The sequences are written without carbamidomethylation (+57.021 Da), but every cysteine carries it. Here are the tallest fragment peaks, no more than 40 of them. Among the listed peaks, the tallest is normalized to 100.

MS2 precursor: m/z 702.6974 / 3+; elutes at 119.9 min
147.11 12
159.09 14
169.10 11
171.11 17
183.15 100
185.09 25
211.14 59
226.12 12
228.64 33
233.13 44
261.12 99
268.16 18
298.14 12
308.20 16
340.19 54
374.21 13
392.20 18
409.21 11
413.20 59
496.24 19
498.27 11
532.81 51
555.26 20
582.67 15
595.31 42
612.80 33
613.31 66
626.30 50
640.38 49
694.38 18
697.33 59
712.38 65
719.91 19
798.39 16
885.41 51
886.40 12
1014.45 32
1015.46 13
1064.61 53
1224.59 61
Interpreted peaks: 147.11 is y1, 171.11 is b2, 261.12 is y2-NH3, 268.16 is b3, 340.19 is PLE internal, 392.20 is y3, 413.20 is PSLD internal, 555.26 is y4, 612.80 is y11++, 613.31 is PSLDTV internal, 626.30 is y5, 697.33 is y6, 798.39 is y7, 885.41 is y8, 1014.45 is y9, 1224.59 is y11
Interpretation: AVPSLDTVVPLESTAAYNMK
Conf.: 0.99
Other possibilities: -
Modifications: none; Bond coverage: 11 of 19; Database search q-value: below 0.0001; From protein: Propionyl-CoA carboxylase beta chain, mitochondrial (pccb-1, Q20676)

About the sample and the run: Source species: Caenorhabditis elegans. Young adult worms sonicated in PTS buffer; biotinylated proteins enriched on streptavidin agarose; reduced, alkylated, trypsin digested, detergent removed, C18 desalted. The sample: material: whole animals, neuronal proteins labelled by TurboID; genotype: pan-neuronal pkc-1(A160E) gain of function; pan-neuronal TurboID; time: young adult; extract: streptavidin-enriched proteins, total peptides. Proteolysis was carried out with trypsin. Instrument: Q Exactive HF (fragmentation by HCD).